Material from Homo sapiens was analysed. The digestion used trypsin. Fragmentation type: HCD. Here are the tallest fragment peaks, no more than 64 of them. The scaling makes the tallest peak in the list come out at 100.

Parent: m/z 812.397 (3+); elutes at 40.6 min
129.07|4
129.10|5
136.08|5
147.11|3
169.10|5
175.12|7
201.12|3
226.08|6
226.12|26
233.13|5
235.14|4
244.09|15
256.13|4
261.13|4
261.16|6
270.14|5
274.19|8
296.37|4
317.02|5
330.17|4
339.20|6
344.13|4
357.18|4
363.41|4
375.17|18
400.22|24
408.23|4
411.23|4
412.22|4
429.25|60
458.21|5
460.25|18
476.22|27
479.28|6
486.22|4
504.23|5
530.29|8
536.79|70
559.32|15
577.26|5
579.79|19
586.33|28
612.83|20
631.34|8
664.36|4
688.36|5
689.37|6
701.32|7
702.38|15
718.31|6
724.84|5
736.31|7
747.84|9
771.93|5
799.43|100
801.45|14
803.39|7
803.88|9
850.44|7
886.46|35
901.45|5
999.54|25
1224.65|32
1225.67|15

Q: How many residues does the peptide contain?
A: It has 23 residues.

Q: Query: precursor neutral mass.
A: M = (m/z − 1.00728) × 3 = 2434.169 Da.

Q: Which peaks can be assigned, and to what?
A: [(129.10, "y1-H2O+"), (136.08, "imm Y"), (147.11, "y1+"), (169.10, "internal PA"), (201.12, "internal SL"), (226.12, "internal PQ"), (233.13, "internal PY-CO"), (244.09, "b3-H2O+"), (256.13, "internal SPA"), (261.13, "internal PY"), (261.16, "y2+"), (270.14, "internal PAT"), (330.17, "internal SLE"), (339.20, "internal PQL"), (357.18, "b4-H2O+"), (375.17, "internal PYN"), (400.22, "y8++"), (411.23, "y4-H2O+"), (412.22, "y4-NH3+"), (429.25, "y4+"), (476.22, "internal TPYN"), (486.22, "b5-H2O+"), (504.23, "b5+"), (530.29, "y5+"), (612.83, "y12++"), (631.34, "y6+"), (702.38, "y7+"), (718.31, "b7-H2O+"), (736.31, "b7+"), (799.43, "y8+"), (850.44, "y16++"), (886.46, "y9+"), (999.54, "y10+"), (1224.65, "y12+")]

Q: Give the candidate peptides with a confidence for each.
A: SSSLEMTPYNTPQLSPATTPANK
Probability: 99%

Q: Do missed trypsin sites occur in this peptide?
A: Missed sites: 0.

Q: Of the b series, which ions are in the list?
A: b5 and b7.

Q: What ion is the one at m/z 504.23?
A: It is b5+ at m/z 504.23: the first 5 residues (SSSLE), charge 1+.